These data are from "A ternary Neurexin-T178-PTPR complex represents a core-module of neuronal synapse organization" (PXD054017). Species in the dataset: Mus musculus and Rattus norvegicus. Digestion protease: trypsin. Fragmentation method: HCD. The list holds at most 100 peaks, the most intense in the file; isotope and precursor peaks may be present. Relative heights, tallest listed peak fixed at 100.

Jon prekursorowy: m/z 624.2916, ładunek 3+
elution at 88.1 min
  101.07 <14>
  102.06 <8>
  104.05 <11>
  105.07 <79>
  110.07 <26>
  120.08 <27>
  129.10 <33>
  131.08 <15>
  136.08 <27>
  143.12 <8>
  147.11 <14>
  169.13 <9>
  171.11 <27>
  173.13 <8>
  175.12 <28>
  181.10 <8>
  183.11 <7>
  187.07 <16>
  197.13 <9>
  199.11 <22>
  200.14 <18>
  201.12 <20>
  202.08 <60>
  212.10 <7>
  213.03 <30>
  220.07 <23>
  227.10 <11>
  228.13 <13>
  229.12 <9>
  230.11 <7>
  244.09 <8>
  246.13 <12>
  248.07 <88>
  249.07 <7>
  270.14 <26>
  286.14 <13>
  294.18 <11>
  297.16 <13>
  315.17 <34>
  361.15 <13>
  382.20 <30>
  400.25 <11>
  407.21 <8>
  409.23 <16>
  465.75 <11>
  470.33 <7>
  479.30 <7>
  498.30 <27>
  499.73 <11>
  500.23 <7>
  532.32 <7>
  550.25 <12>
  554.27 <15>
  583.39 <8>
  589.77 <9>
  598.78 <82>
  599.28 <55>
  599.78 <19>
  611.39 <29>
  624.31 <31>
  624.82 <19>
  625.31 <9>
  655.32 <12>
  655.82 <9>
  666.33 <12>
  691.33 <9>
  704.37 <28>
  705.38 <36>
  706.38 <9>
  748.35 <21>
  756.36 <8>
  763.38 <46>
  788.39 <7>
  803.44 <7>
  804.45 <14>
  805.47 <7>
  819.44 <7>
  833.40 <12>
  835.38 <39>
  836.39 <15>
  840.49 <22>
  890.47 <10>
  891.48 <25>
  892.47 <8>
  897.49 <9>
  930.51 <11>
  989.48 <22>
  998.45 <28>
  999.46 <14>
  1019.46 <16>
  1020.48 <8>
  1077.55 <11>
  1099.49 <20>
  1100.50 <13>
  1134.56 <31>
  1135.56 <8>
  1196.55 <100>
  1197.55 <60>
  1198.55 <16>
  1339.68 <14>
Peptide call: SC(cam)LSNLPTYSGHFTMR
Reliability: 99%
Modifications: carbamidomethylation on C2 | Elemental formula: C80H123N23O25S2 | Precursor error: +1.5 ppm | Backbone bonds with an ion: 12 of 15 | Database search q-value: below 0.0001 | Measured neutral mass: 1869.853 Da | Residues whose order the peaks leave open: S1-C2, S4-N5, T14-M15
Peak labels: [(104.05, "imm(M)"), (110.07, "imm(H)"), (120.08, "imm(F)"), (136.08, "imm(Y)"), (175.12, "y1"), (220.07, "a2"), (248.07, "b2"), (249.07, "b2 M+1"), (297.16, "LSN-H2O internal"), (315.17, "LSN internal"), (361.15, "b3"), (407.21, "y3"), (499.73, "y8(2+)"), (500.23, "y8(2+) M+1"), (550.25, "y9(2+)"), (554.27, "y4"), (589.77, "y10-H2O(2+)"), (598.78, "y10(2+)"), (599.28, "y10(2+) M+1"), (599.78, "y10(2+) M+2"), (655.32, "y11(2+)"), (655.82, "y11(2+) M+1"), (691.33, "y5"), (748.35, "y6"), (835.38, "y7"), (836.39, "y7 M+1"), (998.45, "y8"), (999.46, "y8 M+1"), (1019.46, "b9-NH3"), (1020.48, "b9-NH3 M+1"), (1099.49, "y9"), (1100.50, "y9 M+1"), (1196.55, "y10"), (1197.55, "y10 M+1"), (1198.55, "y10 M+2")]
Likely co-fragmented peptide: IGGESVGDLMIR, 2+, precursor 623.83. Ions: b2 171.11, b3 228.13, y4 532.32, y6 704.37, y7 803.44, y8 890.47